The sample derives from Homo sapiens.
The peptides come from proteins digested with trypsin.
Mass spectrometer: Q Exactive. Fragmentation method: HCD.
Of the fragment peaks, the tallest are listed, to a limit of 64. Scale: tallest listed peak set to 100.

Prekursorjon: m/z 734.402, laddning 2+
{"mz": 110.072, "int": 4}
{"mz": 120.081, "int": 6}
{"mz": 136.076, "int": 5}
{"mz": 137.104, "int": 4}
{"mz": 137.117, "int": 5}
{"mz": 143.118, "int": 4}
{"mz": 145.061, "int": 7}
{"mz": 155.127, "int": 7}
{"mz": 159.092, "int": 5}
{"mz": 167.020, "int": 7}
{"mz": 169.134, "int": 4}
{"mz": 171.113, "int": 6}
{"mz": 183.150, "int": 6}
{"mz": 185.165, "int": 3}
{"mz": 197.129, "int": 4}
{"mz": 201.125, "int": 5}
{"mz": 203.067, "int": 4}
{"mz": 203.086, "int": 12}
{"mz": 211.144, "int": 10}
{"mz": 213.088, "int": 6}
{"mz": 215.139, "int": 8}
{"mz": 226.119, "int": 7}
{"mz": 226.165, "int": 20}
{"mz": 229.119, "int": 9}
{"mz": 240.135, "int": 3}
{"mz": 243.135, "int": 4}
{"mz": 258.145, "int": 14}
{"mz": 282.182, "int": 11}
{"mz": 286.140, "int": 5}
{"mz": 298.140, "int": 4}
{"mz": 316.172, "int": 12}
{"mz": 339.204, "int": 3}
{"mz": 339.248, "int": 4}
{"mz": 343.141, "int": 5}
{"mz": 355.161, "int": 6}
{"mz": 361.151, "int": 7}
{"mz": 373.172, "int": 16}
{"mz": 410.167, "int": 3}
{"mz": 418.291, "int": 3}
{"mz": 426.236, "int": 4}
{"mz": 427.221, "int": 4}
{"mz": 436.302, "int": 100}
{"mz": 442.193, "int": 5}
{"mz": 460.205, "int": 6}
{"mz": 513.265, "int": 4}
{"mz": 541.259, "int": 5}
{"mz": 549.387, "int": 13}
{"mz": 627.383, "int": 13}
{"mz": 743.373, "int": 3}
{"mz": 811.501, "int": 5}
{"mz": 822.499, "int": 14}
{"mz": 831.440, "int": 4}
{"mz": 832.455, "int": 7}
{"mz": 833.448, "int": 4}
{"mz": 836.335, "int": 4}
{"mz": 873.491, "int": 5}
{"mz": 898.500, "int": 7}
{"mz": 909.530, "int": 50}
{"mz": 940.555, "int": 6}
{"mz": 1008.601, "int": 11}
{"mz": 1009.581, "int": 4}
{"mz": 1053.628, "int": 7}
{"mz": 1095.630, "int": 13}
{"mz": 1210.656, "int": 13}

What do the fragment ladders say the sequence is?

Precursor at m/z 734.402 and 2+, hence neutral mass 1466.789 Da.

y ions read from the C-terminal end; the starting point is water plus a proton (19.018):
y1 155.127: +136.109 = K(+8.01)
y2 226.165: +71.038 = A
y3 339.248: +113.083 = L/I
y4 436.302: +97.054 = P
y5 549.387: +113.085 = L/I
y7 822.499: +273.112 = a gap consistent with S + W
y8 909.530: +87.031 = S
y9 1008.601: +99.071 = V
y10 1095.630: +87.029 = S
y11 1210.656: +115.026 = D
From the final y ion to the full peptide (MH+): 257.14 = a gap consistent with E + K, or R + T

b ions, from the N-terminus, starting at a proton (1.007):
b2 145.061: +144.054 = a gap consistent with G + S
b3 258.145: +113.084 = L/I
b4 373.172: +115.027 = D
b5 460.205: +87.033 = S

Reading, N- to C-terminus: [gap 144.054]LDSVS[gap 273.112]LPLAK[+8.0142] (unresolved stretches are given as masses). L stands for leucine or isoleucine, which have the same mass.

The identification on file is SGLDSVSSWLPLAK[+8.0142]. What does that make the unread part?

SG accounts for the 144.054 gap (calc. 144.053).
SW accounts for the 273.112 gap (calc. 273.111).
Calculated mass 1466.786 Da; observed 1466.789 Da.

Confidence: firm
Interpreted peaks: 436.302: y4; 909.530: y8; 226.165: y2; 373.172: b4; 258.145: b3; 822.499: y7; 1095.630: y10; 1210.656: y11; 549.387: y5; 1008.601: y9; 282.182: int. PLA; 211.144: int. LP; 229.119: int. LD; 155.127: y1; 145.061: b2; 361.151: int. SSW; 183.150: int. LP-CO; 171.113: int. GL; 460.205: b5; 355.161: b4-H2O; 201.125: int. LD-CO; 286.140: int. GLD; 137.117: y1-H2O; 159.092: Imm-W; 442.193: b5-H2O; 343.141: int. SSW-H2O; 541.259: b6-H2O; 203.067: int. DS; 339.248: y3; 143.118: int. GL-CO; 240.135: b3-H2O; 418.291: y4-H2O